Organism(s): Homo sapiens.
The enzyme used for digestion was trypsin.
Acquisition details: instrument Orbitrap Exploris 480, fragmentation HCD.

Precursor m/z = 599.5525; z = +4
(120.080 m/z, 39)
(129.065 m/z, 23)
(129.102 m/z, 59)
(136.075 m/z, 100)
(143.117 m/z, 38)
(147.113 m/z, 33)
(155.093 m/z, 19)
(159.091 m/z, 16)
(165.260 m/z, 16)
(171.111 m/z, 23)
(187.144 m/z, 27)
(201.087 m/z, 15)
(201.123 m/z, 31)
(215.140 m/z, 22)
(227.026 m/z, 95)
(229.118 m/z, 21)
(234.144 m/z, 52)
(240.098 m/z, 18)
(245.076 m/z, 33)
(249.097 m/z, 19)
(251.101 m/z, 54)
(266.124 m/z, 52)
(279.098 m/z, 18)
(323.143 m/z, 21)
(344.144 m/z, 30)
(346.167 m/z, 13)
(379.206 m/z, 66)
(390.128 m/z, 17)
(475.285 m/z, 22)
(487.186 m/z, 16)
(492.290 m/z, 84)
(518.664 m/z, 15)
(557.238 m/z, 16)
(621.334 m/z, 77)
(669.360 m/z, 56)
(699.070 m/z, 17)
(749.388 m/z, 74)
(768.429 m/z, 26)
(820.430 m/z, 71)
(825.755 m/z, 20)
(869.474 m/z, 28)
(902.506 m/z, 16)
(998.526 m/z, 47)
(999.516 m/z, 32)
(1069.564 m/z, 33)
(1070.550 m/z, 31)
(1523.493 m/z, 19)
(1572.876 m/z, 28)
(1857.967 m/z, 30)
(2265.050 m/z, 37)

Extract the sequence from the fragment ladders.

At charge 4+, a precursor m/z of 599.5525 gives a neutral mass of 2394.181 Da.

The y series goes from the C-terminus, and its starting value is water plus a proton (19.018):
y1 147.113: +128.095 = K
y2 234.144: +87.031 = S
y4 475.285: +241.141 = a gap that fits L/I + Q (order open)
y5 669.360: +194.075 = H(+57.02)
y6 768.429: +99.069 = V
y7 869.474: +101.045 = T
y8 998.526: +129.052 = E
y9 1069.564: +71.038 = A
MH+ exceeds the last y ion by 1325.62, corresponding to a gap, left open

b ions: N-terminus first, starting mass one proton (1.007):
b2 266.124: +265.117 = a gap that fits H + Q (order open)
b3 379.206: +113.082 = L/I
b4 492.290: +113.084 = L/I
b5 621.334: +129.044 = E
b6 749.388: +128.054 = Q
b7 820.430: +71.042 = A

Between the cleavages of b 820.430 and y 1069.564, by the precursor mass: 506.20 = a gap, left open

Partial sequence: {265.117}LLEQA{506.20}AETVH[+57.0215]{241.141}SK. Mass does not tell L from I, so L stands for either.

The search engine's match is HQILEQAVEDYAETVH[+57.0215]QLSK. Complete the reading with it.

Gap 265.117 -> HQ (265.117)
Gap 506.20 -> VEDY (506.201)
Gap 241.141 -> QL (241.143)
Total: 2394.182 Da calculated, 2394.181 Da from the precursor.

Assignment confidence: probable
What each peak is:
y1-H2O 129.102
immonium Y 136.075
internal AV-CO 143.117
y1 147.113
internal AV 171.111
internal AE 201.087
internal TV 201.123
internal VE 229.118
y2 234.144
internal ED 245.076
b2-NH3 249.097
internal DY-CO 251.101
b2 266.124
internal DY 279.098
internal H[+57.0215]Q 323.143
internal VED 344.144
b3 379.206
y4 475.285
b4 492.290
b5 621.334
y5 669.360
b6 749.388
y6 768.429
b7 820.430
y7 869.474
y8 998.526
y9 1069.564